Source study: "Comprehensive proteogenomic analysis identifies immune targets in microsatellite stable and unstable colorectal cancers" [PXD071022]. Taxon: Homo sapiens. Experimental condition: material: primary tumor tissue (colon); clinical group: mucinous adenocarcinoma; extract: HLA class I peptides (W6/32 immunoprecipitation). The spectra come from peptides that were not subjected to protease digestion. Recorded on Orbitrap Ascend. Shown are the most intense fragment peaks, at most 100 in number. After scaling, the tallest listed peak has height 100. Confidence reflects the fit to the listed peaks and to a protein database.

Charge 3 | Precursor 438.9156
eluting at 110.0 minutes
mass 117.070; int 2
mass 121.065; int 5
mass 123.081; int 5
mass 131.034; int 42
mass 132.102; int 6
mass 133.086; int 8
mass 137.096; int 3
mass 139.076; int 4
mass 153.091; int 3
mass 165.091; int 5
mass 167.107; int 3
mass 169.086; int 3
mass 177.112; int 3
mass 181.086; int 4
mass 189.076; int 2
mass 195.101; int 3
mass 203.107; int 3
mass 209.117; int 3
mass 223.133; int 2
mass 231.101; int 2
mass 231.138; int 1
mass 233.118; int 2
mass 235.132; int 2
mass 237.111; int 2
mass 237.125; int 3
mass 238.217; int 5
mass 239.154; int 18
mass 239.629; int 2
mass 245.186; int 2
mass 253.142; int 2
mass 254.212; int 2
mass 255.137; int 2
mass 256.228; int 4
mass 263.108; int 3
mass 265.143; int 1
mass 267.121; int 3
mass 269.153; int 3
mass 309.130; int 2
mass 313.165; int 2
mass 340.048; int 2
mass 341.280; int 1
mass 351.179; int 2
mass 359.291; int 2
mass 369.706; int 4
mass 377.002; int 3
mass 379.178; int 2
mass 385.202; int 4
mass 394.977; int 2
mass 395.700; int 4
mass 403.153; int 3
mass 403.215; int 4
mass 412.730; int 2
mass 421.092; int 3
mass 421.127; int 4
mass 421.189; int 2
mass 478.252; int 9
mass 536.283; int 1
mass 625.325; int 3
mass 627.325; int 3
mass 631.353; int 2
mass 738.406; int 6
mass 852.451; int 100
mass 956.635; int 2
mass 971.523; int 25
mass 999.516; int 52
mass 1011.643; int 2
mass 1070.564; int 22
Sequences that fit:
#1 RPSHFLNFALL, 99%
Mass error: +0.4 ppm
Matched intensity: 53%
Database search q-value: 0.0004
Species: Homo sapiens
Observed mass: 1313.725 Da
Order taken from the database: R1-H4
Fragment ions: 132.102 (y1), 239.629 (b4++), 245.186 (y2), 313.165 (b5++), 369.706 (b6++), 478.252 (b4), 625.325 (b5), 738.406 (b6), 852.451 (b7), 971.523 (a8), 999.516 (b8), 1070.564 (b9)